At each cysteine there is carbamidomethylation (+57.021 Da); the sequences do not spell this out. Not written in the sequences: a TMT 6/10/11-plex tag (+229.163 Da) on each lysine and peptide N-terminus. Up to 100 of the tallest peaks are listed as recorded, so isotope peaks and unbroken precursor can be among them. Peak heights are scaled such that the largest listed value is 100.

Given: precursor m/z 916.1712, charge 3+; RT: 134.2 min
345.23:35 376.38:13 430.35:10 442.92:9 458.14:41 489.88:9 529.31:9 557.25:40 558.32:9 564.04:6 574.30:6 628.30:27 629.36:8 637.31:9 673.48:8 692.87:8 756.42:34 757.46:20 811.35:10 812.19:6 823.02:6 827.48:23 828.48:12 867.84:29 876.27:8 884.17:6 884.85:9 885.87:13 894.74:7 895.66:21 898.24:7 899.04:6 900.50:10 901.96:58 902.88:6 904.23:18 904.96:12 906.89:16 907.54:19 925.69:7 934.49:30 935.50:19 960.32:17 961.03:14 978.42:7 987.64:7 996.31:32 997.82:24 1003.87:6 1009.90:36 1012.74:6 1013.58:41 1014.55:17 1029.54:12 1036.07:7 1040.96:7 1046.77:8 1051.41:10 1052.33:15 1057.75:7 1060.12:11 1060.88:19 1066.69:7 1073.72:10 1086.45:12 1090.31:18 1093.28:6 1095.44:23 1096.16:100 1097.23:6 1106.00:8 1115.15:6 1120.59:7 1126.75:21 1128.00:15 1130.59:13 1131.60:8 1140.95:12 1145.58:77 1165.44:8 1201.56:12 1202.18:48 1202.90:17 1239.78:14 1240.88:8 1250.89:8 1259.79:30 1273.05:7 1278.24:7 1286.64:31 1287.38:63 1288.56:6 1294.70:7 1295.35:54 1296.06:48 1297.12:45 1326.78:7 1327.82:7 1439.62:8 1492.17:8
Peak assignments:
345.23,b(1)
430.35,a(2)
458.14,b(2)
529.31,a(3)
557.25,b(3)
558.32,b(3) iso1
574.30,y(10)²⁺
628.30,b(4)
629.36,b(4) iso1
756.42,b(5)
757.46,b(5) iso1
811.35,y(15)²⁺
827.48,b(6)
828.48,b(6) iso1
867.84,y(16)²⁺
906.89,b(16)²⁺
934.49,y(8)
935.50,y(8) iso1
996.31,y(19)²⁺
1013.58,b(8)
1014.55,b(8) iso1
1060.12,y(20)²⁺
1090.31,b(20)²⁺
1095.44,y(21)²⁺
1126.75,b(9)
1130.59,y(10)-NH3
1140.95,b(21)²⁺
1145.58,y(22)²⁺
1201.56,y(23)²⁺ or y(11)-NH3
1239.78,b(10)
1240.88,b(10) iso1
1286.64,b(23)²⁺
1326.78,b(11)
1327.82,b(11) iso1
Possible sequences:
* DLVAQAGEILSTTAGRPLGVTYER (prob. 0.99)
PTMs: only the fixed ones
Formula: C117[13C]4H201N32[15N]O39
Error: +2.0 ppm
Intensity explained: 41%
Bonds covered: 15 of 23
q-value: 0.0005
Protein match: GPI-anchored wall transfer protein (PAPYR_4562, A0ABQ8UJW0)
Residues: 110-133
Protein's organism: Paratrimastix pyriformis
Order taken from the database: G7-E8, T12-A14, G15-R16, P17-V20, Y22-E23

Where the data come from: Sample from Paratrimastix pyriformis. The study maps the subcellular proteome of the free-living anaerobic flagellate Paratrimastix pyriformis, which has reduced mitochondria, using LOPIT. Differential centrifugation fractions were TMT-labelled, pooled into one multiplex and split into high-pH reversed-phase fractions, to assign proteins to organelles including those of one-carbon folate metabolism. Experimental condition: material: cells; tmt channels: differential centrifugation subcellular fractions (LOPIT). Protease: trypsin. Acquired on Orbitrap Fusion with CID. The fragment scans are low resolution (about ±0.5 m/z).